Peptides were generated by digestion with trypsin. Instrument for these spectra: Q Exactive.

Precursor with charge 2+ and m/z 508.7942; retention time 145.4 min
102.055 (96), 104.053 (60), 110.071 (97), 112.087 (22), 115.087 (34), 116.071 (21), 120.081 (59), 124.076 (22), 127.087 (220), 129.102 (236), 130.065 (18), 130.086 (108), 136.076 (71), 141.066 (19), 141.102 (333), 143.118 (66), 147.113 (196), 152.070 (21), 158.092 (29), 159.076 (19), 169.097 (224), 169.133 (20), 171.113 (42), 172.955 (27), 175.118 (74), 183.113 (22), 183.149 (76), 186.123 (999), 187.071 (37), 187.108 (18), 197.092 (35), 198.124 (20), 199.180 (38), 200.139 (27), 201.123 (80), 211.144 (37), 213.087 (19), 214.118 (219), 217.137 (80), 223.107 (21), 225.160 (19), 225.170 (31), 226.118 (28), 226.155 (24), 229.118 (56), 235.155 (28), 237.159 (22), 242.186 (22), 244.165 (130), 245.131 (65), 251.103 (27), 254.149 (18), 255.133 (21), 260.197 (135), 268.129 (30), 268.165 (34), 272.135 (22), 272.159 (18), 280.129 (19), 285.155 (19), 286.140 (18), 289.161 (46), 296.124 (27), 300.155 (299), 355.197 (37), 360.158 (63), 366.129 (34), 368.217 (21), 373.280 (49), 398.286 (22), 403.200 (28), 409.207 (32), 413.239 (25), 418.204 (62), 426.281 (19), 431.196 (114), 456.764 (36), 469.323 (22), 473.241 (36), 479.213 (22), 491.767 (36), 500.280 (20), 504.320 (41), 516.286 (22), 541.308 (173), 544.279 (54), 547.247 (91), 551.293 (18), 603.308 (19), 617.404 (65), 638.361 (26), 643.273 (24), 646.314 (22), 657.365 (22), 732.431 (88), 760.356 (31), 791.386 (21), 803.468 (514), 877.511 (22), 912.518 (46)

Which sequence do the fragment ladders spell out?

Precursor at m/z 508.7942 and 2+, hence neutral mass 1015.574 Da.

Beginning at water plus a proton (19.018), read the y ions from the C-terminus:
y1 147.113: +128.095 = K
y2 260.197: +113.084 = L/I
y3 373.280: +113.083 = L/I
y4 504.320: +131.040 = M
y5 617.404: +113.084 = L/I
y6 732.431: +115.027 = D
y7 803.468: +71.037 = A
What is left from the last y ion to MH+: 213.11 = a gap (could be G + R, or N + V, in either order)

b fragments, read from the N-terminus, starting with one proton (1.007):
b2 214.118: +213.111 = a gap (could be G + R, or N + V, in either order)
b3 285.155: +71.037 = A

The steps fix {213.111}ADLMLLK, where a mass stands for residues that they leave open. Any L could be I.

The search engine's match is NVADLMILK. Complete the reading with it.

- NV: calculated 213.111, observed 213.111
The whole peptide comes to 1015.574 Da, against 1015.574 measured.

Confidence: very strong
Assignments: [(104.053, "immonium M"), (129.102, "y1-H2O"), (130.086, "y1-NH3"), (147.113, "y1"), (186.123, "a2"), (197.092, "b2-NH3"), (214.118, "b2"), (242.186, "y2-H2O"), (260.197, "y2"), (268.129, "b3-NH3"), (285.155, "b3"), (286.140, "int VAD"), (300.155, "int ADL"), (360.158, "int DLM"), (373.280, "y3"), (431.196, "int ADLM"), (473.241, "int DLMI"), (500.280, "precursor-NH3++"), (504.320, "y4"), (617.404, "y5"), (732.431, "y6"), (803.468, "y7")]